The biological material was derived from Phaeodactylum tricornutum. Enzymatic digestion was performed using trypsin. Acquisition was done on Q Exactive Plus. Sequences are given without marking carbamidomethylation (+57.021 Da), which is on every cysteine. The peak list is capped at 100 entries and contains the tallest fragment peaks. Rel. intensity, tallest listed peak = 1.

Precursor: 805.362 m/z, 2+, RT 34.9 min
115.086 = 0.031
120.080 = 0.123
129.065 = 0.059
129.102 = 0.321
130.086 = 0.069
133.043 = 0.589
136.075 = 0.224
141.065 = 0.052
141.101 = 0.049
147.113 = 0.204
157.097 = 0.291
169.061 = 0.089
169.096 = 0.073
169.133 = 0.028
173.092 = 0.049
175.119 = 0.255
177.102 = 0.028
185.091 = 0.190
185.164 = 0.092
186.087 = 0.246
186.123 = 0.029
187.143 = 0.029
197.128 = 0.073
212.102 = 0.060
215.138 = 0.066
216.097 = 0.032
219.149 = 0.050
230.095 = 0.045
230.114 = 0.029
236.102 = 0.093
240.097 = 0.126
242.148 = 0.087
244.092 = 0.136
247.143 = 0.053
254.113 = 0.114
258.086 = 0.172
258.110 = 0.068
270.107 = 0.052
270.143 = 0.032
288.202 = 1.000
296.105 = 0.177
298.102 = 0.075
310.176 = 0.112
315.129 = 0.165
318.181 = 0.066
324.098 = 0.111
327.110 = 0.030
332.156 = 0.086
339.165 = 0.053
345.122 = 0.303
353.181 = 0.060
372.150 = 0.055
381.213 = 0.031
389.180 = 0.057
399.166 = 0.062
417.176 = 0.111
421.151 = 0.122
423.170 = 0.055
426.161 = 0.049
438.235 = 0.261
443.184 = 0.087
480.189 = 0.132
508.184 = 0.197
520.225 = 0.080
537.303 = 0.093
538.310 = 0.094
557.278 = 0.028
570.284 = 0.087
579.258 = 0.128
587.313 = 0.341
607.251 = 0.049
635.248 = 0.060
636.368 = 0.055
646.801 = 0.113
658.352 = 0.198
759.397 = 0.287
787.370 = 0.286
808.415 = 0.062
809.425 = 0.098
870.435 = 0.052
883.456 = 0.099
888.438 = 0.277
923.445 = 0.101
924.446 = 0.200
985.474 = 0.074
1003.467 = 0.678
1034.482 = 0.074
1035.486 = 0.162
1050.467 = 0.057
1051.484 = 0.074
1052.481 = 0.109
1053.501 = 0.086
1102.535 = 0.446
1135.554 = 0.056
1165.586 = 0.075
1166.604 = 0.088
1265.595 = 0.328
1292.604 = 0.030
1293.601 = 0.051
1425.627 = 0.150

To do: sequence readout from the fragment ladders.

Precursor neutral mass is 1608.709 Da (m/z 805.362, charge state 2+).

y ladder, read from the C-terminal end, beginning with water plus a proton (19.018):
y1 175.119: +156.101 = R
y2 288.202: +113.083 = L/I
y 587.313: +299.111 = a gap that this step does not resolve
y 658.352: +71.039 = A
y 759.397: +101.045 = T
y 888.438: +129.041 = E
y 1003.467: +115.029 = D
y 1102.535: +99.068 = V
y 1265.595: +163.060 = Y
y 1425.627: +160.032 = C(+57.02)
Last y ion to whole peptide (MH+): 184.09 = perhaps P + S (order unknown)

Here is the b series, read from the N-terminus and starting from a proton (1.007):
b2 185.091: +184.084 = perhaps P + S (order unknown)
b3 345.122: +160.031 = C(+57.02)
b4 508.184: +163.062 = Y
b5 607.251: +99.067 = V

That gives [gap 184.084]CYVDETA[gap 299.111]LR; these steps do not settle the rest. Read L as L or I.

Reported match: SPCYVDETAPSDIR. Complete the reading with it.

- SP: calculated 184.085, observed 184.084
- PSD: calculated 299.112, observed 299.111
Peptide mass: 1608.709 Da (calculated).

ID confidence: very strong
Matched peaks: y(1) +R at 175.119, y(2) +I at 288.202, y(5) +PSD at 587.313, y(6) +A at 658.352, y(7) +T at 759.397, y(8) +E at 888.438, y(9) +D at 1003.467, y(10) +V at 1102.535, y(11) +Y at 1265.595, y(12) +C at 1425.627, b(2) +SP at 185.091, b(3) +C at 345.122, b(4) +Y at 508.184, b(5) +V at 607.251, y(5)-NH3 at 570.284, y(8)-H2O at 870.435, b(3)-H2O at 327.110, a(2) at 157.097, a(4) at 480.189, a(5) at 579.258, int(AP-CO) at 141.101, int(AP) at 169.096, int(TA) at 173.092, int(TAP) at 270.143, int(CY-CO) at 296.105, int(CY) at 324.098, int(PCY) at 421.151, int(CYV) at 423.170, int(PCYV) at 520.225, int(PCYVD) at 635.248, imm(C(cam)) at 133.043, imm(Y) at 136.075